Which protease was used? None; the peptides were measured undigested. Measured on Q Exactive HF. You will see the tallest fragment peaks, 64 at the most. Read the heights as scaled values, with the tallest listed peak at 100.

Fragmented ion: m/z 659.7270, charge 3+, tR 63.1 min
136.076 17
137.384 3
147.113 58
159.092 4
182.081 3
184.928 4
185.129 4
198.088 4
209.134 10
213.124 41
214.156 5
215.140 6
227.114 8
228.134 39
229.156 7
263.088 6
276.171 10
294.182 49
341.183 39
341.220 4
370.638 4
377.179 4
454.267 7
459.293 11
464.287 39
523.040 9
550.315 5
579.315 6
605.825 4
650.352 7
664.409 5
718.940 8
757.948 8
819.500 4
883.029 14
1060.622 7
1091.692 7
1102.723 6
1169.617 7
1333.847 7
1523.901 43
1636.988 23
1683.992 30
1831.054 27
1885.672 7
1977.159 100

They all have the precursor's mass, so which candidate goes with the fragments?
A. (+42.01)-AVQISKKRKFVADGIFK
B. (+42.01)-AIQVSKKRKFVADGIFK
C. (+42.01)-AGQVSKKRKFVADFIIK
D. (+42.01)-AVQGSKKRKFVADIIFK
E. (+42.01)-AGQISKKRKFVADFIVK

Final answer: A, (+42.01)-AVQISKKRKFVADGIFK. A count of matched b and y ions gives 15 for A, 11 for B, 2 for C, 8 for D and 2 for E.

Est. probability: 99%
Peak labels: 147.11 is y1, 294.18 is y2, 464.29 is y4, 579.32 is y5, 650.35 is y6, 718.94 is y12^2, 1523.90 is y13, 1636.99 is y14, 883.03 is y15^2, 213.12 is b2, 341.18 is b3, 454.27 is b4, 664.41 is b11^2, 1683.99 is b15, 1831.05 is b16, 276.17 is y2-H2O, 185.13 is a2, 1977.16 is parent, 228.13 is int. VQ, 341.22 is int. VQI